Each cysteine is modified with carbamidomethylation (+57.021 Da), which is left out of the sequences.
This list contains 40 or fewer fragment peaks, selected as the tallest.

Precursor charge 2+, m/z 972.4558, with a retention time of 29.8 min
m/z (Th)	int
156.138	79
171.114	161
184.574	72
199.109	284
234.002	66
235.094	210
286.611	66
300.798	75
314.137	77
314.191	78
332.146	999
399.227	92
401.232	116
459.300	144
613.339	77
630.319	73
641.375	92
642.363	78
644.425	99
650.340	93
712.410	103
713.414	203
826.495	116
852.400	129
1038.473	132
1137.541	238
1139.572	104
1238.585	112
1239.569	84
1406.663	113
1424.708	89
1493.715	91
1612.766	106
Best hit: GVLEGGHSDWVTSVSTPTD
Estimated confidence: 90%
Lower-ranked matches: none
Mods: none
Calculated monoisotopic mass: 1942.8908 Da
Error: +3.2 ppm
Explained intensity: 63%
Precursor neutral mass: 1942.897 Da
Termini: one end was not made by the enzyme
Order not fixed by the main ion series: G1-E4, G5-H7, S8-D9, S13-V14, S15-T16, T18-D19
Ion assignments: {"171.11": "internal TP-CO", "199.11": "internal TP", "235.09": "y2", "314.14": "y3-H2O", "332.15": "y3", "399.23": "b4", "650.34": "b7", "852.40": "b9", "1038.47": "b10", "1137.54": "b11", "1238.59": "b12", "1406.66": "b14-H2O", "1424.71": "b14", "1493.72": "b15-H2O", "1612.77": "b16"}

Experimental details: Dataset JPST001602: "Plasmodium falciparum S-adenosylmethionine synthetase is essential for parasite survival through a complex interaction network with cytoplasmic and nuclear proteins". Recorded for this sample: organism: Plasmodium falciparum; strain: NF54; extract: streptavidin pull-down of biotinylated proteins; method: nanoLC-MS/MS Orbitrap Exploris 480 DDA positive mode. Proteolysis: trypsin. How were the ions fragmented? By HCD.